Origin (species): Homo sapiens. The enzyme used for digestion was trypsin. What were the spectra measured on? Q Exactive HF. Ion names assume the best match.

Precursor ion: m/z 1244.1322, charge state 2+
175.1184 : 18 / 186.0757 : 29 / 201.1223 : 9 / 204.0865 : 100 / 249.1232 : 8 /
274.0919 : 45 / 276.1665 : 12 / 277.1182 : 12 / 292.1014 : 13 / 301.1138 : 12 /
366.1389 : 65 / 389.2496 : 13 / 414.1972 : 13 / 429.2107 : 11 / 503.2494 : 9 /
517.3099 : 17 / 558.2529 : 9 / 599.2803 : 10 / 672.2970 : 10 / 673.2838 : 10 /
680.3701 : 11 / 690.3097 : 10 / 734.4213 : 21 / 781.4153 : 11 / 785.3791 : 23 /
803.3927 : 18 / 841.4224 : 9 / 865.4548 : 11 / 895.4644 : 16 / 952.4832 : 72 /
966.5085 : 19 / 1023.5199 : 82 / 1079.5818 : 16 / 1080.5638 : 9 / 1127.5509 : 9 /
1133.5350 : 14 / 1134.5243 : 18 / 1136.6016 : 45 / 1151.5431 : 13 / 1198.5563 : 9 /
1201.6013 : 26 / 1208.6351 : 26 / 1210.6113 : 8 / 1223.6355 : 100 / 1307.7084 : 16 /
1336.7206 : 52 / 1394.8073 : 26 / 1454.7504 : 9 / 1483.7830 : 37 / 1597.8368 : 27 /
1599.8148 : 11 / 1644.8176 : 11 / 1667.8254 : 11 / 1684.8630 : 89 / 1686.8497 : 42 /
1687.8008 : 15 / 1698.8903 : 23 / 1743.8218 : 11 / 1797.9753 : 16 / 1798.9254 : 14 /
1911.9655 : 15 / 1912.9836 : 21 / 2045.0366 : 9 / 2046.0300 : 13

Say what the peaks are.
175.12  y1
276.17  y2
389.25  y3
517.31  y4
680.37  y5
781.42  y6
895.46  y7
952.48  y8
1023.52  y9
1136.60  y10
1223.64  y11
1336.72  y12
1483.78  y13
1597.84  y14
1684.86  y15
277.12  b2
690.31  b6
803.39  b7
1151.54  b10
1667.83  y15-NH3
429.21  b4-H2O
558.25  b5-H2O
672.30  b6-H2O
673.28  b6-NH3
785.38  b7-H2O
1133.54  b10-H2O
249.12  a2
201.12  int. IS
301.11  int. GEN
414.20  int. LGEN

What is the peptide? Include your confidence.
EFLGENISNFLSLAGNTYQLTR, probability 0.99

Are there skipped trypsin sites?
No, none.

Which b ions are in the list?
b2, b6, b7 and b10.